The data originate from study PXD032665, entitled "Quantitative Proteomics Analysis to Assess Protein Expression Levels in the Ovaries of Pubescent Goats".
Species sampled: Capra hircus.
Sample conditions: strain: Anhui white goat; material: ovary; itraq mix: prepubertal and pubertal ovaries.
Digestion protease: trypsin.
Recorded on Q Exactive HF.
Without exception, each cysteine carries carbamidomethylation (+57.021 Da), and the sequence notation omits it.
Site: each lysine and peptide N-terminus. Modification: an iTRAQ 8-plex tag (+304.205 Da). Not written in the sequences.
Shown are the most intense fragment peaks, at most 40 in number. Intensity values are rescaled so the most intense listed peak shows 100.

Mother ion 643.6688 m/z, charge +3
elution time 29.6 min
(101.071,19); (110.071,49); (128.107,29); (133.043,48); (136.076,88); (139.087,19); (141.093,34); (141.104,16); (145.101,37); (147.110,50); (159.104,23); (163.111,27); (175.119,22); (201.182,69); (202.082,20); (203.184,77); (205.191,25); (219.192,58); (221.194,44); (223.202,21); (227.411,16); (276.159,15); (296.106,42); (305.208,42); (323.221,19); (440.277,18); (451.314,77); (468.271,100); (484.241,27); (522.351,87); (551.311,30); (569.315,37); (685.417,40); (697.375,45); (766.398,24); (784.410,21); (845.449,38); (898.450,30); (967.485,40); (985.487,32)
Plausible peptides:
* YTQSNSVCYAK	99%
PTMs: only the fixed ones
Calculated mass: 1927.9923 Da
Explained intensity: 54%
Cleavages seen: 10 of 10
Protein's organism: Capra hircus
Neutral mass: 1927.985 Da
Residues the ladder does not order: none
Ion assignments: 468.27 b1, 136.08 Y immonium, 522.35 y2, 451.31 y1, 133.04 C(cam) immonium, 697.38 b3, 305.21 cleaved tag, 967.49 b6-H2O, 685.42 y3, 845.45 y4, 569.32 b2, 985.49 b6, 898.45 b5, 551.31 b2-H2O, 766.40 b4-H2O, 784.41 b4, 202.08 internal-SN, 101.07 Q immonium, 440.28 a1